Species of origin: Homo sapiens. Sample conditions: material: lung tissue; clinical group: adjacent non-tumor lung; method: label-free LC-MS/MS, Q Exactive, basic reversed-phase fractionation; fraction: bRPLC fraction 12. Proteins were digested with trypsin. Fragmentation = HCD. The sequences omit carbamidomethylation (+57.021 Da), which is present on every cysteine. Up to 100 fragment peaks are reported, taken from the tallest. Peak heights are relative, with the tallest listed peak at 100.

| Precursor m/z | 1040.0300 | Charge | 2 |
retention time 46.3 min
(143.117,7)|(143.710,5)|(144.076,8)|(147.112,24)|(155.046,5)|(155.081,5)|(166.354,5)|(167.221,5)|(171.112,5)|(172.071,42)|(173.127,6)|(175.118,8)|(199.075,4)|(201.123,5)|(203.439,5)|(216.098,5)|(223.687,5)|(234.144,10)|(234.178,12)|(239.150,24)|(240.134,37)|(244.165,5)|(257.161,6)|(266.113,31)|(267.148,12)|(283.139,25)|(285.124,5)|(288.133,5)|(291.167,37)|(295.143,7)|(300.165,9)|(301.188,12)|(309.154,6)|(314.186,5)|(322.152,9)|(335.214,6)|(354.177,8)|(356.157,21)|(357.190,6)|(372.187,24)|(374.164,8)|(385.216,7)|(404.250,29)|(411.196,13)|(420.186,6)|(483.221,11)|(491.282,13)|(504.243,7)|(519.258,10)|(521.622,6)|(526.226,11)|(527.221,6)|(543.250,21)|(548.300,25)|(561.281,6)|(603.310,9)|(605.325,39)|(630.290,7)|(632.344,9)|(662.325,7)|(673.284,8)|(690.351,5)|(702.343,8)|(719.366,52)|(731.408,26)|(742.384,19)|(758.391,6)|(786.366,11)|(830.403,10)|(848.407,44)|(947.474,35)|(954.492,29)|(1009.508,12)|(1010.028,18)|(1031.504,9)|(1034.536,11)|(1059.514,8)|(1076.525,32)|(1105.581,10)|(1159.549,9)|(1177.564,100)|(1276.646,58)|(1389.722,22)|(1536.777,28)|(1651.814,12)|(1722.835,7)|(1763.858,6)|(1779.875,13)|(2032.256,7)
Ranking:
1. [+43.0058]-QKGADFLVTEVENGGSLGSK, probable, 85%
PTMs: carbamylation on the N-terminus
Chemical formula: C88H143N25O33
Calculated mass: 2078.0280 Da
Error: +8.4 ppm
Cleavages seen: 19 of 19
Neutral mass: 2078.045 Da
Peaks accounted for: 143.117 internal LG-CO | 144.076 a1 | 147.112 y1 | 171.112 internal LG | 172.071 b1 | 173.127 internal VT-CO | 201.123 internal VT | 234.144 y2 | 257.161 internal KGA | 283.139 b2-NH3 | 291.167 y3 | 300.165 b2 | 357.190 b3 | 372.187 internal KGAD | 404.250 y4 | 411.196 b4-NH3 | 491.282 y5 | 526.226 b5-NH3 | 543.250 b5 | 548.300 y6 | 605.325 y7 | 673.284 b6-NH3 | 702.343 y8-NH3 | 719.366 y8 | 786.366 b7-NH3 | 830.403 y9-H2O | 848.407 y9 | 947.474 y10 | 954.492 y19(2+) | 1031.504 p-NH3(2+) | 1076.525 y11 | 1159.549 y12-H2O | 1177.564 y12 | 1276.646 y13 | 1389.722 y14 | 1536.777 y15 | 1651.814 y16 | 1722.835 y17 | 1779.875 y18